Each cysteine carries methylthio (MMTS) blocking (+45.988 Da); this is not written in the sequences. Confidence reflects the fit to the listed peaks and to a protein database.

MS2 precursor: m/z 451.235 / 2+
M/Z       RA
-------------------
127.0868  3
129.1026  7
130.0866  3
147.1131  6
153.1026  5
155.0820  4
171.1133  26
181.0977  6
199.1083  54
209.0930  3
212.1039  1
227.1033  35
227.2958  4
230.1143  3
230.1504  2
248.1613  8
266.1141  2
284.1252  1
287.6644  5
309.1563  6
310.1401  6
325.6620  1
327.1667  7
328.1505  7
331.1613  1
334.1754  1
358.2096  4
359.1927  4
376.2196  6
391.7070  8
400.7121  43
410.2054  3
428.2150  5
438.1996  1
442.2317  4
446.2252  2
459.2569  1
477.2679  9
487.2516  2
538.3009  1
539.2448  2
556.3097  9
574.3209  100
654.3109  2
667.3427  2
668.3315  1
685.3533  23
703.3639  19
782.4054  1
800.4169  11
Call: TPEPTQTK
How sure: 0.99
Formula: C38H64N10O15
Theoretical neutral mass: 900.4553 Da
Matched intensity: 93%
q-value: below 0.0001
Precursor neutral mass: 900.455 Da
Fragment assignments:
  129.1026 y1-H2O
  130.0866 y1-NH3
  147.1131 y1
  171.1133 a2
  181.0977 b2-H2O
  199.1083 b2
  209.0930 internal-PE-H2O
  212.1039 internal-TQ-H2O
  227.1033 internal-PE
  230.1143 internal-TQ
  230.1504 y2-H2O
  248.1613 y2
  287.6644 y5++
  309.1563 internal-PTQ-H2O
  310.1401 b3-H2O
  327.1667 internal-PTQ
  328.1505 b3
  331.1613 internal-TQT
  358.2096 y3-H2O
  359.1927 y3-NH3
  376.2196 y3
  391.7070 y7-H2O++
  400.7121 y7++
  428.2150 internal-PTQT
  442.2317 prec-H2O++
  459.2569 y4-H2O
  477.2679 y4
  556.3097 y5-H2O
  574.3209 y5
  654.3109 b6
  685.3533 y6-H2O
  703.3639 y6
  782.4054 y7-H2O
  800.4169 y7

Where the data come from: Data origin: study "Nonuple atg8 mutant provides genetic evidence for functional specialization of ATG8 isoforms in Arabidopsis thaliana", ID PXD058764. The biological material was derived from Arabidopsis thaliana. Conditions of this sample: strain: Col-0; material: seedlings, 7-day-old; extract: streptavidin pull-down of biotinylated proteins, on-bead trypsin digest. The proteins underwent trypsin digestion. Fragment spectra were generated by HCD and measured on Orbitrap Exploris 480.